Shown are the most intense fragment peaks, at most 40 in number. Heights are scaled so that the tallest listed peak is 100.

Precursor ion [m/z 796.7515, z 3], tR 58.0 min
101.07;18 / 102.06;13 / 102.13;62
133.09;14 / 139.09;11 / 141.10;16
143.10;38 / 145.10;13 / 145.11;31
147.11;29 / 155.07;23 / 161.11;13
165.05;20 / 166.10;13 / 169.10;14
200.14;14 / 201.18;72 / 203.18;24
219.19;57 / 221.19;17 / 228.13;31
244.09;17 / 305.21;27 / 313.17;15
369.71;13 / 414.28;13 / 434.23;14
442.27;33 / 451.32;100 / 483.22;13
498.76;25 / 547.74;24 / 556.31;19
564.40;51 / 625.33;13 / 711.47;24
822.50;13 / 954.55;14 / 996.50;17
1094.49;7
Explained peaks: 101.07 is Q immonium; 102.06 is E immonium; 200.14 is int. IN-CO; 228.13 is int. IN; 244.09 is int. DQ; 305.21 is tag ion; 313.17 is b3-H3PO4^2; 369.71 is b4-H3PO4^2; 414.28 is a1; 434.23 is b5-H3PO4^2; 442.27 is b1; 451.32 is y1; 483.22 is b5^2; 498.76 is b6-H3PO4^2; 547.74 is b6^2; 556.31 is b2; 564.40 is y2; 625.33 is b3-H3PO4; 711.47 is y3; 822.50 is y4-NH3; 954.55 is y5; 996.50 is b6-H3PO4; 1094.49 is b6
Ranking:
  (+304.21)-HNS(+79.97)LEEINLDQFLK(+304.21) (0.99)
Modifications: an iTRAQ 8-plex tag on the N-terminus, phosphorylation on S3 and an iTRAQ 8-plex tag on K14
Intensity explained: 53%
Bonds covered: 8 of 13
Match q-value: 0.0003
Measured neutral mass: 2387.233 Da
Residues the ladder does not order: S3-E5, I7-L9, D10-Q11

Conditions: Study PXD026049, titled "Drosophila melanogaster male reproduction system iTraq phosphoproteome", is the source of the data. Organism of origin: Drosophila melanogaster. Experimental condition: material: male reproductive system (testis, accessory gland, ejaculatory duct, ejaculatory bulb); extract: TiO2 phosphopeptide enrichment; mixed conditions: Wolbachia wMel-infected and uninfected males, 3 replicates each. Digestion enzyme: trypsin. Measured on Q Exactive HF (HCD).